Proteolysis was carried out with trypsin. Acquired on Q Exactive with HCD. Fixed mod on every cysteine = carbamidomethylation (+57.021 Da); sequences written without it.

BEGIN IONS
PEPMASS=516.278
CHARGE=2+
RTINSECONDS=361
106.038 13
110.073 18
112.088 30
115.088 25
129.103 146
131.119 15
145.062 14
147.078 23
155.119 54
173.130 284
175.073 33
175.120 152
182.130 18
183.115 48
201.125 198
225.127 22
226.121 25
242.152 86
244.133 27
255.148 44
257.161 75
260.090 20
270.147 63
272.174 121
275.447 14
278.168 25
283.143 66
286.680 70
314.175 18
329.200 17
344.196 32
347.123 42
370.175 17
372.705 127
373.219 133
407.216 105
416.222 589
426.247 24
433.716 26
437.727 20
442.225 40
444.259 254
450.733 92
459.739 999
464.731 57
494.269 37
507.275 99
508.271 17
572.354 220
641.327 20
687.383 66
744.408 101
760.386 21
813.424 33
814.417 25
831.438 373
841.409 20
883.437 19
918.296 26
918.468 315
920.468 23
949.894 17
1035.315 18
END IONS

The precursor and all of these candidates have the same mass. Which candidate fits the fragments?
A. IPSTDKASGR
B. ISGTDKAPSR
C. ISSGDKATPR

Select C (ISSGDKATPR). The counts of b and y ions that match are 3 for A, 6 for B and 16 for C.

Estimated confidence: 99%
Assignments:
y1 +R	175.120
y2 +P	272.174
y3 +T	373.219
y4 +A	444.259
y5 +K	572.354
y5 2+	286.680
y6 +D	687.383
y6 2+	344.196
y7 +G	744.408
y7 2+	372.705
y8 +S	831.438
y8 2+	416.222
y9 +S	918.468
y9 2+	459.739
b2 +IS	201.125
b8	760.386
y2-NH3	255.148
y4-H2O	426.247
y5-NH3 2+	278.168
y8-H2O	813.424
y8-NH3	814.417
y8-H2O 2+	407.216
y9-H2O 2+	450.733
b2-H2O	183.115
b3-H2O	270.147
b7-H2O	641.327
a2	173.130
parent-H2O 2+	507.275
SG internal	145.062
SS-CO internal	147.078
SS internal	175.073
DK internal	244.133
SGD internal	260.090
SSGD internal	347.123
immonium R-NH3	112.088